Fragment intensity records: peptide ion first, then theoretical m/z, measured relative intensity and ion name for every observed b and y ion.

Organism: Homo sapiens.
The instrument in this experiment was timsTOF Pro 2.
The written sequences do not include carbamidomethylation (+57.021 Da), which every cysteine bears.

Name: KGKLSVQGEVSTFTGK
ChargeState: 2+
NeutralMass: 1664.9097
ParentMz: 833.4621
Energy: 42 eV
mz_values: [314.219,613.403,640.330,739.398,925.463,927.526,1026.594,1239.622,1352.706]
intensity_values: [44,100,50,41,18,60,40,25,30]
assignment: ["b3","b6","y6","y7","y9","b9","b10","y12","y13"]

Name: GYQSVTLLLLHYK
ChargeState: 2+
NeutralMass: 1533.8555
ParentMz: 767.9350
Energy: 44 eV
mz_values: [349.151,436.183,447.235,560.319,636.299,673.403,786.487,899.571,1000.619,1099.687,1186.719,1314.778,1388.757]
intensity_values: [35,80,74,87,25,84,100,34,98,38,38,49,35]
assignment: ["b3","b4","y3","y4","b6","y5","y6","y7","y8","y9","y10","y11","b12"]

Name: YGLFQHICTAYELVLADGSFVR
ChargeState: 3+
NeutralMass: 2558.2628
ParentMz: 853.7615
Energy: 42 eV
mz_values: [565.309,680.336,742.337,751.373,770.904,798.879,859.446,864.457,940.474,963.526,1076.610,1191.562]
intensity_values: [73,96,75,87,82,76,100,85,17,38,72,61]
assignment: ["y5","y6","b12^2+","y7","y14^2+","b13^2+","b7","y8","b16^2+","y9","y10","b10"]

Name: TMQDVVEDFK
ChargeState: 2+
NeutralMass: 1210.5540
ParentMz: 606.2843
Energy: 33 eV
mz_values: [294.181,409.208,538.251,637.319,736.388,851.415,979.473]
intensity_values: [100,32,56,17,59,56,79]
assignment: ["y2","y3","y4","y5","y6","y7","y8"]

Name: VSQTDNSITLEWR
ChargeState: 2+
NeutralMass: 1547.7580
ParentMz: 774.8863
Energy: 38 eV
mz_values: [361.198,416.214,490.241,531.241,603.325,645.284,704.373,732.316,817.457,845.400,904.489,946.448,1018.532,1133.559,1188.574,1234.606,1362.665,1374.654,1449.697]
intensity_values: [37,38,62,30,32,100,80,47,44,45,14,42,26,32,24,60,95,34,14]
assignment: ["y2","b4","y3","b5","y4","b6","y5","b7","y6","b8","y7","b9","y8","y9","b11","y10","y11","b12","y12"]

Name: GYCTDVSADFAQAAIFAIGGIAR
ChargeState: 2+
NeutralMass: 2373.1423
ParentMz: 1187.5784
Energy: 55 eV
mz_values: [473.283,586.367,657.404,917.557,988.594,1258.727,1678.891]
intensity_values: [54,71,100,53,45,64,98]
assignment: ["y5","y6","y7","y9","y10","y13","y17"]

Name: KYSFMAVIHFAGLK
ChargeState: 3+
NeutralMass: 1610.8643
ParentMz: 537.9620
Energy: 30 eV
mz_values: [317.218,336.695,379.198,388.255,478.290,526.266,535.324,612.815,617.344,660.860,672.383,676.845,728.344,733.387,742.392,785.467,827.412,884.535,940.496,955.572,1077.555,1086.613,1320.713]
intensity_values: [34,70,34,35,36,27,56,44,53,54,89,44,100,53,54,46,52,41,51,13,29,31,34]
assignment: ["y3","y6^2+","b3","y4","y9^2+","b4","y5","b10^2+","y11^2+","y12^2+","y6","b12^2+","b6","b13^2+","y13^2+","y7","b7","y8","b8","y9","b9","y10","y12"]

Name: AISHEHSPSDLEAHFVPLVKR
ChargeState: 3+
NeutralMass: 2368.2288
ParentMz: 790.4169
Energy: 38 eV
mz_values: [515.366,538.262,587.778,612.419,652.299,711.488,756.347,762.353,829.882,858.556,879.416,1093.061,1174.549,1303.591,1374.628]
intensity_values: [100,56,47,60,63,16,57,43,56,61,36,37,28,26,21]
assignment: ["y4","b5","b11^2+","y5","b12^2+","y6","b14^2+","b7","b15^2+","y7","b16^2+","y19^2+","b11","b12","b13"]